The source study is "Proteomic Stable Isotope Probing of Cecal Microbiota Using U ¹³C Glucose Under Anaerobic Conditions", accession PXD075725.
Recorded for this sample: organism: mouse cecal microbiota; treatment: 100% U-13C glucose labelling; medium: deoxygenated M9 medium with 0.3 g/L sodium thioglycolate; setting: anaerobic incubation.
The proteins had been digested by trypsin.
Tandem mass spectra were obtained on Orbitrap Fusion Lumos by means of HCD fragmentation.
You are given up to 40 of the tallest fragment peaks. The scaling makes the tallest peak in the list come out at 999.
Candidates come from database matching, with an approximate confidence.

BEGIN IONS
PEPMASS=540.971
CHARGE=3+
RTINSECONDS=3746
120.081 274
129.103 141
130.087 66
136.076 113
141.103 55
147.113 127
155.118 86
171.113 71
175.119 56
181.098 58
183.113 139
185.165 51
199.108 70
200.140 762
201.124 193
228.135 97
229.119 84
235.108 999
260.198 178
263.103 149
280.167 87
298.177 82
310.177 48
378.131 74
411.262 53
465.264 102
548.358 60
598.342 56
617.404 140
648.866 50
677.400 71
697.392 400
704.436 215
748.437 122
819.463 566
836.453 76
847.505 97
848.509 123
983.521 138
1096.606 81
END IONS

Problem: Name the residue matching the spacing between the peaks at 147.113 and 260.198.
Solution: Measured gap 113.085 versus residue mass 113.084: a match to leucine or isoleucine (L/I).

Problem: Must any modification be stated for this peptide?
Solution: Modifications to report: none.

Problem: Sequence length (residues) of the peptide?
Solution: It contains 14 residues.

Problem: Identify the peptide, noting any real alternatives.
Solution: NIPTVLFFKDGELK (0.99)

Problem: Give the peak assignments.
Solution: 147.113 y1; 260.198 y2; 836.453 y7; 983.521 y8; 1096.606 y9; 598.342 y10++; 648.866 y11++; 697.392 y12++; 465.264 y12+++; 228.135 b2; 129.103 y1-H2O; 130.087 y1-NH3; 200.140 a2; 280.167 int(PTV-H2O); 298.177 int(PTV); 411.262 int(IPTV); 120.081 imm F